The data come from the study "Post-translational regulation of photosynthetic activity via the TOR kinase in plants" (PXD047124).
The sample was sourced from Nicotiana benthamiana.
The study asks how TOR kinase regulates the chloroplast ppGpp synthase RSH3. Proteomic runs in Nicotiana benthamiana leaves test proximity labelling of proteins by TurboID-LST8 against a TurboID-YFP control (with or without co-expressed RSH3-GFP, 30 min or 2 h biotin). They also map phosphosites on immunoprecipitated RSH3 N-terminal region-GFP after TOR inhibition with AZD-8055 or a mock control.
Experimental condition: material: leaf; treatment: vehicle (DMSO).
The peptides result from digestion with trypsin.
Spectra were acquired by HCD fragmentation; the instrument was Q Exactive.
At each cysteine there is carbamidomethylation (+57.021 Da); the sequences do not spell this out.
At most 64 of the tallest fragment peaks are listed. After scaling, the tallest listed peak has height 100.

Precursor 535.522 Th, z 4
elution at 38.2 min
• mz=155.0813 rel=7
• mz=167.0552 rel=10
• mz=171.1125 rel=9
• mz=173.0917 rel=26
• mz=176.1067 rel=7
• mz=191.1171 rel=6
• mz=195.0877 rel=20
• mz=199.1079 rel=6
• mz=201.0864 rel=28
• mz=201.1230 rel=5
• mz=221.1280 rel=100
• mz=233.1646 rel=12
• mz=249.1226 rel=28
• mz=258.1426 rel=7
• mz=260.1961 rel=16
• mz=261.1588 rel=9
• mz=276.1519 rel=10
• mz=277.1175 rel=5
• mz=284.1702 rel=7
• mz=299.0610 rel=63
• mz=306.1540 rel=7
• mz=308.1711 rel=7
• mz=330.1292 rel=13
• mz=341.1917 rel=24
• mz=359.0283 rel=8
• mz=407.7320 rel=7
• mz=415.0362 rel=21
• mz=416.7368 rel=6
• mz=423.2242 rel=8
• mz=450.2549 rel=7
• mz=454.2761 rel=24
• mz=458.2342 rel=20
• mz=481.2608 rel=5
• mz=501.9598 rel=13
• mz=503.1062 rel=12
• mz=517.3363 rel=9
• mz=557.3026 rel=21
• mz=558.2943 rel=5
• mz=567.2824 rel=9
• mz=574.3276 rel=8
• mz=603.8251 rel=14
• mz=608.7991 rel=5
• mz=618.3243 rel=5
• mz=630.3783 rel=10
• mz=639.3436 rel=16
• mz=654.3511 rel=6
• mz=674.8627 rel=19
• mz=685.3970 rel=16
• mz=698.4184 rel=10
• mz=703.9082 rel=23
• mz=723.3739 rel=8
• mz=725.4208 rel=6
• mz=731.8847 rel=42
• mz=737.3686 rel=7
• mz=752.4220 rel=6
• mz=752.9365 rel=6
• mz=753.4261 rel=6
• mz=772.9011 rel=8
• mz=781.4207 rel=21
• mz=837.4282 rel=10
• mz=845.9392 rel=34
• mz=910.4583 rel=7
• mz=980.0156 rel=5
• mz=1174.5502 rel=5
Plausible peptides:
1. TFAEEVNAAFREAADKELK 99%
Theoretical neutral mass: 2138.0644 Da
Share of listed intensity explained: 39%
Measured neutral mass: 2138.059 Da
Order not fixed by the main ion series: T1-F2, F10-D15, K16-E17, L18-K19
Fragment annotation:
  221.1280 a2
  249.1226 b2
  260.1961 y2
  308.1711 y5-NH3^2
  330.1292 int. AEE
  517.3363 y4
  603.8251 y10^2
  639.3436 y11^2
  674.8627 y12^2
  723.3739 y13-NH3^2
  731.8847 y13^2
  772.9011 y14-NH3^2
  781.4207 y14^2
  837.4282 y15-NH3^2
  845.9392 y15^2
  910.4583 y16^2